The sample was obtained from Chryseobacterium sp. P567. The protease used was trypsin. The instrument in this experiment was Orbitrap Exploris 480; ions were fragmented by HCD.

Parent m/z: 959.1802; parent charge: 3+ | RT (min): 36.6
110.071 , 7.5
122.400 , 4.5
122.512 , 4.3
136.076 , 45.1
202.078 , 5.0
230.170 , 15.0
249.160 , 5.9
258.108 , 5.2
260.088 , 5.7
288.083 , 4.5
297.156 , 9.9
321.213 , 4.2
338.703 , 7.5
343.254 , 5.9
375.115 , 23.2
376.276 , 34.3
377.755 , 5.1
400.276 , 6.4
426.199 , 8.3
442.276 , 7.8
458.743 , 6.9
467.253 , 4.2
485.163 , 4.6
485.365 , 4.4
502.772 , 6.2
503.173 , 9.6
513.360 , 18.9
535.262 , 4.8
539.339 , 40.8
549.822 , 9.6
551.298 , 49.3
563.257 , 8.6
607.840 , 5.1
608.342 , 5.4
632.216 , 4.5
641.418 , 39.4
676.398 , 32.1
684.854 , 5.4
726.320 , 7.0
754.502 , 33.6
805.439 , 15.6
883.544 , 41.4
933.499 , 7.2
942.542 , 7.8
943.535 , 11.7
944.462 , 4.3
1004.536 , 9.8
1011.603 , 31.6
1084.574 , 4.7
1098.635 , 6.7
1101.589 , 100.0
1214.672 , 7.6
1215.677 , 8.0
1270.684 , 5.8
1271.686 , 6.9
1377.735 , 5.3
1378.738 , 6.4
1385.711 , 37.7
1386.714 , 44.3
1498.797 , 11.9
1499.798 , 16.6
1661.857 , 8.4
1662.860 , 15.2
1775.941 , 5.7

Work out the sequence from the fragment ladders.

The neutral mass calculated from the precursor m/z 959.1802 and charge 3+ is 2874.519 Da.

The y series is read from the C-terminus and starts from water plus a proton (19.018):
y1 376.276: +357.258 = K(+229.16)
y2 539.339: +163.063 = Y
y3 676.398: +137.059 = H
y4 805.439: +129.041 = E
y5 933.499: +128.060 = Q
y6 1004.536: +71.037 = A
y7 1101.589: +97.053 = P
y8 1214.672: +113.083 = L/I
y9 1377.735: +163.063 = Y
Delta mass, final y ion to intact peptide (MH+): 1497.79 = a gap, not read here

In the b series, reading runs from the N-terminus and begins at a proton (1.007):
b1 343.254: +342.247 = L/I with the terminal +229.16
b2 400.276: +57.022 = G
b3 513.360: +113.084 = L/I
b4 641.418: +128.058 = Q
b5 754.502: +113.084 = L/I
b6 883.544: +129.042 = E
b7 1011.603: +128.059 = Q
b8 1098.635: +87.032 = S
b10 1270.684: +172.049 = a gap (could be D + G, in either order)
b11 1385.711: +115.027 = D
b12 1498.797: +113.086 = L/I
b13 1661.857: +163.060 = Y

Together the steps give [TMT6plex]-LGLQLEQS<gap 172.049>DLYLPAQEHYK[TMT6plex], with each open stretch written as its mass. L stands for leucine or isoleucine, which have the same mass.

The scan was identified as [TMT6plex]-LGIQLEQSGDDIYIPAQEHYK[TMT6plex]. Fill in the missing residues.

GD accounts for the 172.049 gap (calc. 172.048).
Total: 2874.517 Da calculated, 2874.519 Da from the precursor.

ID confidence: almost certain, 99%
Annotation: imm H at 110.071; imm Y at 136.076; whole tag at 230.170; int(EQ) at 258.108; int(SGD) at 260.088; int(GDD) at 288.083; int(PAQ) at 297.156; y3^2+ at 338.703; b1 at 343.254; int(SGDD) at 375.115; y1 at 376.276; b2 at 400.276; int(PAQE) at 426.199; y5-17^2+ at 458.743; y5^2+ at 467.253; a3 at 485.365; y6^2+ at 502.772; b3 at 513.360; y2 at 539.339; y7^2+ at 551.298; int(PAQEH) at 563.257; y8^2+ at 607.840; y8^2+ M+1 at 608.342; b4 at 641.418; y3 at 676.398; int(PAQEHY) at 726.320; b5 at 754.502; y4 at 805.439; b6 at 883.544; y5 at 933.499; y6 at 1004.536; b7 at 1011.603; b8 at 1098.635; y7 at 1101.589; y8 at 1214.672; y8 M+1 at 1215.677; b10 at 1270.684; b10 M+1 at 1271.686; y9 at 1377.735; y9 M+1 at 1378.738; b11 at 1385.711; b11 M+1 at 1386.714; b12 at 1498.797; b12 M+1 at 1499.798; b13 at 1661.857; b13 M+1 at 1662.860